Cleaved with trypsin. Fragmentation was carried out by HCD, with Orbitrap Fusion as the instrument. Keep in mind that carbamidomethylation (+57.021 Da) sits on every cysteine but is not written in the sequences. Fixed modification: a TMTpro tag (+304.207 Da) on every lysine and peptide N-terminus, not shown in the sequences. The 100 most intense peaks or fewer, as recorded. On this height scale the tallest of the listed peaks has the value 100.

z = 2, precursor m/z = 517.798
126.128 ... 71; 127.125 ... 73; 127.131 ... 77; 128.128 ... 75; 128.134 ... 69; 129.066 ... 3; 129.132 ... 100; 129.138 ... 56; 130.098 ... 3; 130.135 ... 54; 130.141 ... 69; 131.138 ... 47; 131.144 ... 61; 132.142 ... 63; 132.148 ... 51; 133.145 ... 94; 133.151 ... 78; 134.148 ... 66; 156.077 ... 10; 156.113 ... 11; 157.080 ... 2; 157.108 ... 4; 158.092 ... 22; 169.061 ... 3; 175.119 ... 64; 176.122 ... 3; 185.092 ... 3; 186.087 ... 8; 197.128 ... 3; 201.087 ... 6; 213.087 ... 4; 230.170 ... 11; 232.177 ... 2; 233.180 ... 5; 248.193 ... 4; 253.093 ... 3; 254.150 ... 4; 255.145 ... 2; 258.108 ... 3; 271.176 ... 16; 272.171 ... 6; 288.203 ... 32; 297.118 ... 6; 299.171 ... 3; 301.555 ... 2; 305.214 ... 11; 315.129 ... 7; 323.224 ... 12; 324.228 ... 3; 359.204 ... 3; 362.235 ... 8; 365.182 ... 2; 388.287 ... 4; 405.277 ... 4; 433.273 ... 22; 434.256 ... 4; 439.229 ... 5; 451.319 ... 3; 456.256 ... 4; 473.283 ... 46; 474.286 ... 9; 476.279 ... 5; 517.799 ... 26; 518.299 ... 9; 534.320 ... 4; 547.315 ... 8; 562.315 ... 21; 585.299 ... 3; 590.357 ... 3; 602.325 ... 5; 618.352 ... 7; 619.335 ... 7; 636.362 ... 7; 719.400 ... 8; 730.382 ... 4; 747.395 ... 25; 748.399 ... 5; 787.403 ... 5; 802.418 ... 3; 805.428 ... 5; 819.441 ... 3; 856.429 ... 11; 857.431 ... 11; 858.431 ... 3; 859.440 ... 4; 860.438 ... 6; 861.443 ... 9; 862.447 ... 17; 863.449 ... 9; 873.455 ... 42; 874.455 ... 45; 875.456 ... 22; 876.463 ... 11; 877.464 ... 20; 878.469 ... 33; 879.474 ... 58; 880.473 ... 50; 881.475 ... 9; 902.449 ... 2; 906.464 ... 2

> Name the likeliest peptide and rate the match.
GAEGQLR, high, 85% or GAEGQIR, very low, 10%

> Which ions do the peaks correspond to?
reporter = 129.13, reporter = 133.15, reporter = 133.15, reporter = 127.13, reporter = 128.13, reporter = 127.13, reporter = 126.13, reporter = 130.14, reporter = 128.13, reporter = 134.15, y1 = 175.12, reporter = 132.14, reporter = 131.14, reporter = 129.14, reporter = 130.14, reporter = 132.15, reporter = 131.14, y4 = 473.28, y2 = 288.20, precursor(2+) = 517.80, b5 = 747.40, b2 = 433.27, y1-NH3 = 158.09, b3 = 562.32, y2-NH3 = 271.18, intact tag = 305.21, y4 iso1 = 474.29, precursor(2+) iso1 = 518.30, a5 = 719.40, b1 = 362.24, int EGQ = 315.13, b4 = 619.34, int EGQ-H2O = 297.12, b5 iso1 = 748.40, y5 = 602.33, y1-H2O = 157.11, a3 = 534.32, y4-NH3 = 456.26, a2 = 405.28, int AEG = 258.11, int GQL = 299.17, y1 iso1 = 176.12, y5-NH3 = 585.30

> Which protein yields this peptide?
Receptor-type tyrosine-protein phosphatase N2 (Ptprn2, Q63475), residues 347 to 353; it is shared, with other genes numbering 1.

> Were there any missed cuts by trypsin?
No missed cleavages.